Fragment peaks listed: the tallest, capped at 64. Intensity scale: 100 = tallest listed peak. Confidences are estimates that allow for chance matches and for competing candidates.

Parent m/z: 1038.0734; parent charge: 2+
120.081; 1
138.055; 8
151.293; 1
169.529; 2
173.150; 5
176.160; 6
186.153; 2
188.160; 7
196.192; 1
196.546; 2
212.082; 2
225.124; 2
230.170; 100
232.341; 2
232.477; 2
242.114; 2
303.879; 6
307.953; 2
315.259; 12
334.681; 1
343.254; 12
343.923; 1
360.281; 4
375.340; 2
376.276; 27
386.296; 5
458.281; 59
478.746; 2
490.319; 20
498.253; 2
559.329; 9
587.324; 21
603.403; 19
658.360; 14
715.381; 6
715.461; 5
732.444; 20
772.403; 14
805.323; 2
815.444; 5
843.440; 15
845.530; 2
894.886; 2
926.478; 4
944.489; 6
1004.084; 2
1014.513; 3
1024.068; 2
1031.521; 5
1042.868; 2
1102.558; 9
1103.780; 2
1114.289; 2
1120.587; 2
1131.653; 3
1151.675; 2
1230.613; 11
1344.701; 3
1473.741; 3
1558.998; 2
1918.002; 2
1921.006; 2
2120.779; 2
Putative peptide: (+229.16)-LDEAGGATSAQIELNK(+229.16)
Posterior probability: 99%
Mods: a TMT 6/10/11-plex tag on the N-terminus and a TMT 6/10/11-plex tag on K16
Elemental formula: C83[13C]8H153N21[15N]2O31
Annotation:
cleaved tag	230.170
b2	458.281
y1	376.276
b3	587.324
y4	732.444
y2	490.319
y3	603.403
b7	843.440
b4	658.360
b6	772.403
a1	315.259
b1	343.254
b11	1230.613
b10	1102.558
a3	559.329
b8	944.489
b5	715.381
b9	1031.521
a7	815.444
b8-18	926.478
y8	1131.653
y5	845.530

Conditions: The enzyme used for digestion was trypsin. Note that the instrument was Q Exactive HF. Charge deconvolution was applied to those fragments whose charge was readable.